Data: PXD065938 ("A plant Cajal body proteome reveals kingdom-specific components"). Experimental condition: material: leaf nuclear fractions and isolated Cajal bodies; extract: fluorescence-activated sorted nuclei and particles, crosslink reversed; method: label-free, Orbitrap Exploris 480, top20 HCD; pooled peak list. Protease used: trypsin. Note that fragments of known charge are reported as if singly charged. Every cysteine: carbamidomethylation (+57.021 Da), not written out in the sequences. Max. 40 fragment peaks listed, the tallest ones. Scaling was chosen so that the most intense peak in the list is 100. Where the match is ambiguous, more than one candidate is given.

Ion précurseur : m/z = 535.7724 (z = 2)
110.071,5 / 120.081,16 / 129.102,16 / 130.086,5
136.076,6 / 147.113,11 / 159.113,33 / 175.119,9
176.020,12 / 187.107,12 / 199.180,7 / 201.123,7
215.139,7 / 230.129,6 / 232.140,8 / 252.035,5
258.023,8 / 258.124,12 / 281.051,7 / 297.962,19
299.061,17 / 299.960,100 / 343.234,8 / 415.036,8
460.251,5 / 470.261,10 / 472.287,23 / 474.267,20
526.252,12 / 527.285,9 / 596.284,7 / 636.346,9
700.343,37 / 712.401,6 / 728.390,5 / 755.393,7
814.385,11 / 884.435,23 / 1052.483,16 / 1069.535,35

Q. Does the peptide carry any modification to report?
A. None to report.

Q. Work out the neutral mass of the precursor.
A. 1069.530 Da, found by subtracting 1.00728 from the m/z and multiplying the difference by 2.

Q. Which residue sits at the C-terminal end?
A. That is lysine (K).

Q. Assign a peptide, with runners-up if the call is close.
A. SVEDLGPPEK
Certainty: 0.99
Close rivals: nothing close

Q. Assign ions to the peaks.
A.
y1-18: 129.102
y1-17: 130.086
y1: 147.113
a2: 159.113
b2: 187.107
y4: 470.261
b5-18: 526.252
y5: 527.285
y7: 755.393
y8: 884.435

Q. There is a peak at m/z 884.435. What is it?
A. The peak at m/z 884.435 is the ion y8, which here means the last 8 residues (EDLGPPEK), charge 1+.